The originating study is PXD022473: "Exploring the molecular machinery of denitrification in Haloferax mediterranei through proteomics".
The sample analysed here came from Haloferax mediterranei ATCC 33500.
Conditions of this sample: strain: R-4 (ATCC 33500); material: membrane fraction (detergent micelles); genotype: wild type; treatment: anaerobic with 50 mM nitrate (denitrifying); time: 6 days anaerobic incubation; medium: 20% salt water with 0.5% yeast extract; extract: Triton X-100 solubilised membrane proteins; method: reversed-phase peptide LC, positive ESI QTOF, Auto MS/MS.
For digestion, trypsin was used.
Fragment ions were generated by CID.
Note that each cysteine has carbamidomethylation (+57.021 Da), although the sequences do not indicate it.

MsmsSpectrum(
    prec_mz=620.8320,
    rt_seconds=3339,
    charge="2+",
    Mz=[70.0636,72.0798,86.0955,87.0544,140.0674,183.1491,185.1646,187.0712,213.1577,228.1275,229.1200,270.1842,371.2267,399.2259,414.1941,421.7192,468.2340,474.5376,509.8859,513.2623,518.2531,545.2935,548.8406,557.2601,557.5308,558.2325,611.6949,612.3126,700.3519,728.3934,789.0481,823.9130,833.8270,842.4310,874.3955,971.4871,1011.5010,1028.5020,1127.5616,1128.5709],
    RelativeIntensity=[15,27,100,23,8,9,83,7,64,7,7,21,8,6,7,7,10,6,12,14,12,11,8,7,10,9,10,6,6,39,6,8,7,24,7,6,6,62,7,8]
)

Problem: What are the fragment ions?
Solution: 518.2531 y4, 728.3934 y6 +PL, 842.4310 y7 +N, 421.7192 y7++, 971.4871 y8 +E, 1028.5020 y9 +G, 1127.5616 y10 +V, 213.1577 b2 +IV, 270.1842 b3 +G, 399.2259 b4 +E, 513.2623 b5 +N, 185.1646 a2, 371.2267 a4, 612.3126 precursor-NH3++, 187.0712 int(GE), 70.0636 imm P, 72.0798 imm V, 86.0955 imm L/I, 87.0544 imm N, 1128.5709 y10 isotope

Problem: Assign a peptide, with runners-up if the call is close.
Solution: IVGENPLDIDR [99%]

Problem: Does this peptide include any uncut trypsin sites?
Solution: It has none.